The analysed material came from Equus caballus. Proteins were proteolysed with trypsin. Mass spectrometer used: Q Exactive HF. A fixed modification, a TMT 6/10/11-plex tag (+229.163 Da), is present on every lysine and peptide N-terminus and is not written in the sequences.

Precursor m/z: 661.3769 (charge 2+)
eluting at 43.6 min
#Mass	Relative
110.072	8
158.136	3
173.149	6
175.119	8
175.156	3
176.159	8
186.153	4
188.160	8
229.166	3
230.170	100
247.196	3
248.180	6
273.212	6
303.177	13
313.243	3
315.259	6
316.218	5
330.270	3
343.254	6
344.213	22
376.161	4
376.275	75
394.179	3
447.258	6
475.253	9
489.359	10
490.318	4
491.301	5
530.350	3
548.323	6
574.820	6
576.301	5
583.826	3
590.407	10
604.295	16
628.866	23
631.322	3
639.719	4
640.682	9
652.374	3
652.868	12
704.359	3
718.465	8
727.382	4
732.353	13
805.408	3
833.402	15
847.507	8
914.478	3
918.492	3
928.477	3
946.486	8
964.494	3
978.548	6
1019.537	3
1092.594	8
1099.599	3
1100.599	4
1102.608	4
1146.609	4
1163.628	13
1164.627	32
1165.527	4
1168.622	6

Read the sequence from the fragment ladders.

The precursor ion (m/z 661.3769, charge 2+) has a neutral mass of 1320.739 Da.

y ladder, starting at 19.018 for water plus a proton, read from the C-terminus:
y1 376.275: +357.257 = K(+229.16)
y2 489.359: +113.084 = L/I
y3 590.407: +101.048 = T
y4 718.465: +128.058 = Q
y5 847.507: +129.042 = E
y6 978.548: +131.041 = M
Going from the last y ion to the whole peptide (MH+): 343.20 = N with the terminal +229.16

b series, N-terminal end first, starting from the mass of a proton (1.007):
b1 344.213: +343.206 = N with the terminal +229.16
b2 475.253: +131.040 = M
b3 604.295: +129.042 = E
b4 732.353: +128.058 = Q
b5 833.402: +101.049 = T
b6 946.486: +113.084 = L/I
Remaining mass between the last b ion and MH+ - H2O: 357.25 = K(+229.16)

The match is the peptide NMEQTIK. Its calculated mass is 1320.748 Da. The steps do not tell L from I, so the letters chosen there are not shown by the ladders.

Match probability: 99%
Fragment matches: 376.28 y1+, 489.36 y2+, 590.41 y3+, 718.47 y4+, 847.51 y5+, 978.55 y6+, 344.21 b1+, 475.25 b2+, 604.30 b3+, 732.35 b4+, 833.40 b5+, 946.49 b6+, 928.48 b6-H2O+, 316.22 a1+, 447.26 a2+, 576.30 a3+, 704.36 a4+, 805.41 a5+, 918.49 a6+, 652.37 parent-H2O++, 652.87 parent-NH3++, 230.17 tag ion